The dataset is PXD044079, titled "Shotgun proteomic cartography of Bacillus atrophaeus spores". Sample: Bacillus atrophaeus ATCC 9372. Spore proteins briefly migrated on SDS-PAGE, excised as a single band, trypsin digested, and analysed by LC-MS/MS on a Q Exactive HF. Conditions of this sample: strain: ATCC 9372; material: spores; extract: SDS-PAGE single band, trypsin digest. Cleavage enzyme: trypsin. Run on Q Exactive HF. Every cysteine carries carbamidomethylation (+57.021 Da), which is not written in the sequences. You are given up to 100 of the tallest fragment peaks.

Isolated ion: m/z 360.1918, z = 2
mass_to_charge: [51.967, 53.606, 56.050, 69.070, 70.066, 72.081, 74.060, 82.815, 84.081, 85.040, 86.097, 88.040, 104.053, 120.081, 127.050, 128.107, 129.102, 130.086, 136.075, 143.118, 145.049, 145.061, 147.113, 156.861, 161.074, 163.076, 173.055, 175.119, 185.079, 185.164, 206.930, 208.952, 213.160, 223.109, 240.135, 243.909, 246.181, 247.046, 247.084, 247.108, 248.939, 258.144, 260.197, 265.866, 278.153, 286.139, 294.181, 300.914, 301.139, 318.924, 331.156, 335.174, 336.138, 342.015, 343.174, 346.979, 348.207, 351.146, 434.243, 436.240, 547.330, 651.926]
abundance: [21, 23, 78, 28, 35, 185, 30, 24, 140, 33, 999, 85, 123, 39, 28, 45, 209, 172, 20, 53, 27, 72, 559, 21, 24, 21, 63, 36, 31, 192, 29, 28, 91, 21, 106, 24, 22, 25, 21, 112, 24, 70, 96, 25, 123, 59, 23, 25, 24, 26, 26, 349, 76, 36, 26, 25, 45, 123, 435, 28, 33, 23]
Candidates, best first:
  DGIVGMK | 99%
Chemical formula: C30H54N8O10S
Precursor mass error: +1.0 ppm
Bond coverage: 5 of 6
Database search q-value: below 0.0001
Measured neutral mass: 718.369 Da
Stretches of unproven order: D1-G2
Ion assignments:
147.113  y1
278.153  y2
335.174  y3
434.243  y4
547.330  y5
173.055  b2
286.139  b3
129.102  y1-H2O
130.086  y1-NH3
88.040  a1
145.061  a2
258.144  a3
185.164  int IV-CO
213.160  int IV
72.081  Imm-V
84.081  Imm-K-NH3
86.097  Imm-L/I
104.053  Imm-M